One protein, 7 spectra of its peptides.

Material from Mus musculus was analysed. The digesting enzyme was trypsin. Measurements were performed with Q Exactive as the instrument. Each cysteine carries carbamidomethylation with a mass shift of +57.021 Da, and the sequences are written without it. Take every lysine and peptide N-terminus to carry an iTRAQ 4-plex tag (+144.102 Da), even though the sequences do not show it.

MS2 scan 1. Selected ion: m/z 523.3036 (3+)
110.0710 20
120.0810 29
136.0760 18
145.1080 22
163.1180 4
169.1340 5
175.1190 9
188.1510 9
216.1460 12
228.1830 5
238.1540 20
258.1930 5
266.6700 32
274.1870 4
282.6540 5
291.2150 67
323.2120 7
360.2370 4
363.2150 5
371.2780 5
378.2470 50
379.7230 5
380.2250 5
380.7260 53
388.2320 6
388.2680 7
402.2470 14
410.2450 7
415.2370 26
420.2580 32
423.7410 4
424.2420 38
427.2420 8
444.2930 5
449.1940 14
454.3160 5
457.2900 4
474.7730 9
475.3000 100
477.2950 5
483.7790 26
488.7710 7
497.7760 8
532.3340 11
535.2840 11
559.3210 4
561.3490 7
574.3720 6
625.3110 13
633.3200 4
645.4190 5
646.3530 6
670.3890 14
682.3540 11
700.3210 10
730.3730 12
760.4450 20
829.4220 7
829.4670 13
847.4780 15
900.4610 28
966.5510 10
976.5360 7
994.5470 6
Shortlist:
  KDIDSFVPSK	99%
Matched peaks:
291.2150  y1 +K
378.2470  y2 +S
475.3000  y3 +P
238.1540  y3++
574.3720  y4 +V
532.3340  b2 +KD
266.6700  b2++
645.4190  b3 +I
323.2120  b3++
760.4450  b4 +D
380.7260  b4++
847.4780  b5 +S
424.2420  b5++
994.5470  b6 +F
497.7760  b6++
274.1870  y1-NH3
360.2370  y2-H2O
457.2900  y3-H2O
829.4670  b5-H2O
415.2370  b5-H2O++
976.5360  b6-H2O
488.7710  b6-H2O++
966.5510  a6
120.0810  Imm-F
145.1080  cleaved tag

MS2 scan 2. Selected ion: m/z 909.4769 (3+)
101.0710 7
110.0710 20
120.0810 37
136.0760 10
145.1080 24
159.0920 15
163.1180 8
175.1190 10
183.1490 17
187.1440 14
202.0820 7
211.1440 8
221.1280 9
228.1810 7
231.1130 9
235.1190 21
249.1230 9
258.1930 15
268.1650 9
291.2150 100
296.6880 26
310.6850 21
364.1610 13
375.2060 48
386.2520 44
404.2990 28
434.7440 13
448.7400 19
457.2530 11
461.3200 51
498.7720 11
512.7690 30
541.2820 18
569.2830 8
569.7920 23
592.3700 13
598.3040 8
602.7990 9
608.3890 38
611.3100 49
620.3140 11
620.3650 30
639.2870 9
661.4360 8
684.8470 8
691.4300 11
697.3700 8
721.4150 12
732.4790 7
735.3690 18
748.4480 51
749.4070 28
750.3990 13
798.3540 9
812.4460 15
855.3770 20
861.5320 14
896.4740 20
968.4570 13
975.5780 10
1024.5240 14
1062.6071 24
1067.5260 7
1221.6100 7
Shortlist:
  LQPHEFQGGTFTISNLGM(ox)FGIK	99%
Matched peaks:
291.2150  y1 +K
404.2990  y2 +I
461.3200  y3 +G
608.3890  y4 +F
812.4460  y6 +GM(ox)
258.1930  b1 +L
386.2520  b2 +Q
620.3650  b4 +PH
310.6850  b4++
749.4070  b5 +E
375.2060  b5++
896.4740  b6 +F
448.7400  b6++
1024.5240  b7 +Q
512.7690  b7++
541.2820  b8++ +G
569.7920  b9++ +G
620.3140  b10++ +T
691.4300  y5-CH4SO
748.4480  y6-CH4SO
861.5320  y7-CH4SO
975.5780  y8-CH4SO
1062.6071  y9-CH4SO
1221.6100  b10-H2O
611.3100  b10-H2O++
684.8470  b11-H2O++
735.3690  b12-H2O++
592.3700  a4
721.4150  a5
202.0820  int SN
221.1280  int TF-CO
231.1130  int TF-H2O
235.1190  int PH
249.1230  int TF
364.1610  int PHE
639.2870  int PHEFQ
101.0710  Imm-Q
110.0710  Imm-H
120.0810  Imm-F
145.1080  cleaved tag

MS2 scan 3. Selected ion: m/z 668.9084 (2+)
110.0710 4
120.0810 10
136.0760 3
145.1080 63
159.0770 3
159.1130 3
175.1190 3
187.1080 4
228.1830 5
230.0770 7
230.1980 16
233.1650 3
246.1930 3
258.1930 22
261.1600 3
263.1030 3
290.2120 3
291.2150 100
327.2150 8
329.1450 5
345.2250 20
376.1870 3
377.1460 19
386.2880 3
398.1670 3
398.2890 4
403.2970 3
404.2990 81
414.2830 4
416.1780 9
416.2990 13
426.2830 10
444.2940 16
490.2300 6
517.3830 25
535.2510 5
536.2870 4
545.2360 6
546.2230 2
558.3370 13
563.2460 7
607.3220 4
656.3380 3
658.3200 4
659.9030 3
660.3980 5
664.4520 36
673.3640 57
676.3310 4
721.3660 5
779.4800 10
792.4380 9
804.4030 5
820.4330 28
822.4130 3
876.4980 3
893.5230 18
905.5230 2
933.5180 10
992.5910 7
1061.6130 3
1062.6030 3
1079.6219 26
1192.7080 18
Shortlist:
  ISVNDFIIK	99%
Matched peaks:
291.2150  y1 +K
404.2990  y2 +I
517.3830  y3 +I
664.4520  y4 +F
779.4800  y5 +D
893.5230  y6 +N
992.5910  y7 +V
1079.6219  y8 +S
258.1930  b1 +I
345.2250  b2 +S
444.2940  b3 +V
558.3370  b4 +N
673.3640  b5 +D
820.4330  b6 +F
933.5180  b7 +I
386.2880  y2-H2O
876.4980  y6-NH3
1061.6130  y8-H2O
1062.6030  y8-NH3
327.2150  b2-H2O
426.2830  b3-H2O
656.3380  b5-NH3
230.1980  a1
416.2990  a3
792.4380  a6
905.5230  a7
659.9030  p-H2O++
660.3980  p-NH3++
159.1130  int SV-CO
187.1080  int SV
230.0770  int ND
233.1650  int FI-CO
261.1600  int FI
263.1030  int DF
329.1450  int VND
376.1870  int DFI
377.1460  int NDF
416.1780  int SVND
490.2300  int NDFI
120.0810  Imm-F
145.1080  cleaved tag

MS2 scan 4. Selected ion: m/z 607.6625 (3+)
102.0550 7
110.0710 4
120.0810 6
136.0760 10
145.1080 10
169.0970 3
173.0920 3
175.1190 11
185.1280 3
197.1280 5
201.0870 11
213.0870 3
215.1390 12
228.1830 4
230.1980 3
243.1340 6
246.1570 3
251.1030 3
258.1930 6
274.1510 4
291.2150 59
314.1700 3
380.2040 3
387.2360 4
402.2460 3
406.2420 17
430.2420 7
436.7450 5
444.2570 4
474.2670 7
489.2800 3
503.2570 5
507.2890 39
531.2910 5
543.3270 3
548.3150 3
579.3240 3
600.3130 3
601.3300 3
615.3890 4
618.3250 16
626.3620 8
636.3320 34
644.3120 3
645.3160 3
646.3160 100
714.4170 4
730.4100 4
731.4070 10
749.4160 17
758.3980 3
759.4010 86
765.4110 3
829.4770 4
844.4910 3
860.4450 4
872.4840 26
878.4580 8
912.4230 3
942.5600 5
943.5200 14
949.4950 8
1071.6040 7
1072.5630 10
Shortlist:
  LSEGDLLAEIETDK	99%
Matched peaks:
291.2150  y1 +K
406.2420  y2 +D
507.2890  y3 +T
636.3320  y4 +E
749.4160  y5 +I
878.4580  y6 +E
949.4950  y7 +A
258.1930  b1 +L
474.2670  b3 +SE
531.2910  b4 +G
646.3160  b5 +D
759.4010  b6 +L
872.4840  b7 +L
943.5200  b8 +A
1072.5630  b9 +E
489.2800  y3-H2O
618.3250  y4-H2O
731.4070  y5-H2O
860.4450  y6-H2O
579.3240  y9-H2O++
230.1980  a1
844.4910  a7
173.0920  int AE-CO
185.1280  int LA
201.0870  int AE
215.1390  int EI-CO
243.1340  int EI
314.1700  int LAE
102.0550  Imm-E
145.1080  cleaved tag

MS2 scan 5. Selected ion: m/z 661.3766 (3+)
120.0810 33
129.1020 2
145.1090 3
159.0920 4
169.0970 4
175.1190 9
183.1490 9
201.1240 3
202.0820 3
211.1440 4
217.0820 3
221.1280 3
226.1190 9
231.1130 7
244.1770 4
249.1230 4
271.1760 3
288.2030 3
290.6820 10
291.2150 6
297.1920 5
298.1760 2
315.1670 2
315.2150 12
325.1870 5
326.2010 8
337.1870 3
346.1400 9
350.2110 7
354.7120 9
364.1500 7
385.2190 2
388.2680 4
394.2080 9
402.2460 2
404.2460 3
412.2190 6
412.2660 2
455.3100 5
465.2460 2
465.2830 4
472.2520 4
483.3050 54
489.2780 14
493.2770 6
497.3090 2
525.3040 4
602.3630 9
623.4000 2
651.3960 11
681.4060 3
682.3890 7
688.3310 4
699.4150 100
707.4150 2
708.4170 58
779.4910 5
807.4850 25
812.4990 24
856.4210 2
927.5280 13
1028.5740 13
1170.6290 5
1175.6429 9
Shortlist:
  VAPAPAGVFTDIPISNIR	99%
Matched peaks:
175.1190  y1 +R
288.2030  y2 +I
402.2460  y3 +N
489.2780  y4 +S
602.3630  y5 +I
699.4150  y6 +P
350.2110  y6++
812.4990  y7 +I
927.5280  y8 +D
1028.5740  y9 +T
1175.6429  y10 +F
244.1770  b1 +V
315.2150  b2 +A
412.2660  b3 +P
483.3050  b4 +A
651.3960  b6 +PA
708.4170  b7 +G
807.4850  b8 +V
1170.6290  b11 +FTD
271.1760  y2-NH3
385.2190  y3-NH3
472.2520  y4-NH3
681.4060  y6-H2O
682.3890  y6-NH3
455.3100  a4
623.4000  a6
779.4910  a8
169.0970  int AP
183.1490  int IP-CO
201.1240  int IS
202.0820  int SN
211.1440  int IP
217.0820  int TD
221.1280  int FT-CO
226.1190  int PAG
231.1130  int FT-H2O
249.1230  int FT
298.1760  int PIS
315.1670  int ISN
325.1870  int PAGV
337.1870  int APAP
346.1400  int FTD-H2O
364.1500  int FTD
394.2080  int PAPAG
412.2190  int PISN
493.2770  int PAPAGV
525.3040  int PISNI
120.0810  Imm-F
145.1090  cleaved tag

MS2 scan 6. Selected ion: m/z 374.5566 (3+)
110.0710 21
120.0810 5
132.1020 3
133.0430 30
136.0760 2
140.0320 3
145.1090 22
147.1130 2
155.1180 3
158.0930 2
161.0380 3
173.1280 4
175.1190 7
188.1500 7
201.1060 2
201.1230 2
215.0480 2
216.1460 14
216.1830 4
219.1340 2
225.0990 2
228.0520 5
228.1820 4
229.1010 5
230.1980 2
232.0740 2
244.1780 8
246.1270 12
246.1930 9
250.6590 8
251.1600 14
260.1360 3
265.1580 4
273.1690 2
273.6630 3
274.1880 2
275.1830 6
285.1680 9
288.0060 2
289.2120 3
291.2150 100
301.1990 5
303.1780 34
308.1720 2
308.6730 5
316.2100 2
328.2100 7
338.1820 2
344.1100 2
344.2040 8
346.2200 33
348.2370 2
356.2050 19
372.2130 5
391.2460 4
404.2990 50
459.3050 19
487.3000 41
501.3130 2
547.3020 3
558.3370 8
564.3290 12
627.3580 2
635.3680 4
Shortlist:
  ASALACLK	99%
Matched peaks:
291.2150  y1 +K
404.2990  y2 +L
564.3290  y3 +C
635.3680  y4 +A
216.1460  b1 +A
303.1780  b2 +S
487.3000  b4 +AL
558.3370  b5 +A
274.1880  y1-NH3
547.3020  y3-NH3
285.1680  b2-H2O
356.2050  b3-H2O
188.1500  a1
275.1830  a2
346.2200  a3
459.3050  a4
232.0740  int AC
133.0430  Imm-C(cam)
145.1090  cleaved tag

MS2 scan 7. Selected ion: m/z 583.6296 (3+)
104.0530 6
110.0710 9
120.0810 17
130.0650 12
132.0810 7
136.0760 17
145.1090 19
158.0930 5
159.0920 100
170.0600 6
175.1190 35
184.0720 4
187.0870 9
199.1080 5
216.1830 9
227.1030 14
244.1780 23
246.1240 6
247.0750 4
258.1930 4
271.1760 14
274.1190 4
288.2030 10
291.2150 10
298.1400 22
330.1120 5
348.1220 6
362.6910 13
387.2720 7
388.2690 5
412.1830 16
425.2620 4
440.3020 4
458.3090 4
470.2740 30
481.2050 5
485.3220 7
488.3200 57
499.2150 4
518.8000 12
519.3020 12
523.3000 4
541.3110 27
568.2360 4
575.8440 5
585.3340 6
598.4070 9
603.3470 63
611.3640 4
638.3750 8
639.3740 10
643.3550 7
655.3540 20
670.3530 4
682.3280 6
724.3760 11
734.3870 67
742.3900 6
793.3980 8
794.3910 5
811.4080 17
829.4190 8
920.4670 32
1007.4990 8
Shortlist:
  VPEANSSWMDTVIR	99%
Matched peaks:
175.1190  y1 +R
288.2030  y2 +I
387.2720  y3 +V
488.3200  y4 +T
603.3470  y5 +D
734.3870  y6 +M
920.4670  y7 +W
1007.4990  y8 +S
244.1780  b1 +V
470.2740  b3 +PE
541.3110  b4 +A
655.3540  b5 +N
742.3900  b6 +S
829.4190  b7 +S
158.0930  y1-NH3
271.1760  y2-NH3
585.3340  y5-H2O
523.3000  b4-H2O
724.3760  b6-H2O
811.4080  b7-H2O
216.1830  a1
199.1080  int PE-CO
227.1030  int PE
246.1240  int SW-CO
247.0750  int MD
274.1190  int SW
298.1400  int PEA
330.1120  int MDT-H2O
348.1220  int MDT
412.1830  int PEAN
499.2150  int PEANS
104.0530  Imm-M
159.0920  Imm-W
145.1090  cleaved tag

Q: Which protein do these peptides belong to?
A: Dihydrolipoyllysine-residue acetyltransferase component of pyruvate dehydrogenase complex, mitochondrial (Dlat, Q8BMF4).

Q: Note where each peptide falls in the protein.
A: LSEGDLLAEIETDK (245-258), KDIDSFVPSK (382-391), VAPAPAGVFTDIPISNIR (407-424), ISVNDFIIK (469-477), ASALACLK (478-485), VPEANSSWMDTVIR (486-499), LQPHEFQGGTFTISNLGMFGIK (548-569).

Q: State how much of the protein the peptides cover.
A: 95 of 642 residues (15%).